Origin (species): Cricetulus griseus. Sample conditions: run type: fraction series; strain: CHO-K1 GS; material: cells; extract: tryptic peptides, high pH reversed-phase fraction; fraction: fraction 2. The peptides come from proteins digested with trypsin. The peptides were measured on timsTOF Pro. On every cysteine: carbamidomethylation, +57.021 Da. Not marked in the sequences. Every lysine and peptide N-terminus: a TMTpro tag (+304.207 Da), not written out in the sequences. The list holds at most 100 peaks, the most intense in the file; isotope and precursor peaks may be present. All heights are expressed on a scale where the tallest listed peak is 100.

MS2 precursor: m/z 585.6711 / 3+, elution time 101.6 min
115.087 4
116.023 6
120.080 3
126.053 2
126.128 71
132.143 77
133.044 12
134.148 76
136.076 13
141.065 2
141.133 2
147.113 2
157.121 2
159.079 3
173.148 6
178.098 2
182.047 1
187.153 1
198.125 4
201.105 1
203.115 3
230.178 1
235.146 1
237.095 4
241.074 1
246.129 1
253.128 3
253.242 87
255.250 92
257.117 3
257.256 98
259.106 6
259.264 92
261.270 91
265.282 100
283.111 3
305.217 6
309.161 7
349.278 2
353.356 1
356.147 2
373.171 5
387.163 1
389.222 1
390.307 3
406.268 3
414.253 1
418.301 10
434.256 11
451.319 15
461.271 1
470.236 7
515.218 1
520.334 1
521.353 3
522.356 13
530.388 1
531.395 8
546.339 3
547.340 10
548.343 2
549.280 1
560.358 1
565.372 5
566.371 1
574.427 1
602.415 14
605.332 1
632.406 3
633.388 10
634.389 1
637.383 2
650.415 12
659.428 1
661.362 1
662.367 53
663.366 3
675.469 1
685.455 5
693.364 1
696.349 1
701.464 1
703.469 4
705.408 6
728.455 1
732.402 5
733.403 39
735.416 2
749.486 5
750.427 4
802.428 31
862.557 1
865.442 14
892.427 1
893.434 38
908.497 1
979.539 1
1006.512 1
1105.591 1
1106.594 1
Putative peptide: EIDACIVQAK
Estimated confidence: 99%
Modified residues: only the fixed ones | Molecular formula: C64[13C]14H133N15[15N]4O23S | Calculated mass: 1753.9894 Da | Share of listed intensity explained: 37% | Backbone bonds with an ion: 9 of 9 | Species: Cricetulus griseus | Order not fixed by the main ion series: none
Assignments:
451.319 y1
522.356 y2
650.415 y3
749.486 y4
434.256 b1
547.340 b2
662.367 b3
733.403 b4
893.434 b5
1006.512 b6
1105.591 b7
632.406 y3-H2O
633.388 y3-NH3
705.408 a4
865.442 a5
133.044 immonium C(cam)
126.128 tag reporter
132.143 tag reporter
134.148 tag reporter
548.343 b2 iso1
634.389 y3-NH3 iso1
663.366 b3 iso1
1106.594 b7 iso1